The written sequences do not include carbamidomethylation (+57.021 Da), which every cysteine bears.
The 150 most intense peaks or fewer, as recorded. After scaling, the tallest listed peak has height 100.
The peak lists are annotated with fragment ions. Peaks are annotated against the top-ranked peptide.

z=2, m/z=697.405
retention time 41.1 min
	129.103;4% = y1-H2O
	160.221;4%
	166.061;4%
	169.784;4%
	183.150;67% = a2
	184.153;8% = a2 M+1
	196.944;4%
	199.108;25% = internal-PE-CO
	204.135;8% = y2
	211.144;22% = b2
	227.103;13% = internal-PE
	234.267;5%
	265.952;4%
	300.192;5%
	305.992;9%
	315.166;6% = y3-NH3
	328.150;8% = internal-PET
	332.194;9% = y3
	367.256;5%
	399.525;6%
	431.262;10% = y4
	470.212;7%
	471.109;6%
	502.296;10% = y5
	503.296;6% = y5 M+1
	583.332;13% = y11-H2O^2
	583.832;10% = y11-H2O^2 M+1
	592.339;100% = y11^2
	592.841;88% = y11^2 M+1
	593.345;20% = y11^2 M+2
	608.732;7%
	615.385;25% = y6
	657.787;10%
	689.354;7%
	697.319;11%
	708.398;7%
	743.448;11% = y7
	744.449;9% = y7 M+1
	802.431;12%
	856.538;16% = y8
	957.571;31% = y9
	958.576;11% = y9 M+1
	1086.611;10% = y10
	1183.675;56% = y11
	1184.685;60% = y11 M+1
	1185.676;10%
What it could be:
  PLPETLQLAVQGK (confidence 99%)
Modifications: none
Share of listed intensity explained: 84%
Cleavages seen: 10 of 12
From protein: SWI/SNF-related matrix-associated actin-dependent regulator of chromatin subfamily A member 2 (SMARCA2, P51531)
Order not shown by the fragments: P1-L2, G12-K13

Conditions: The origin of the sample is Homo sapiens. Fragmentation was carried out by HCD.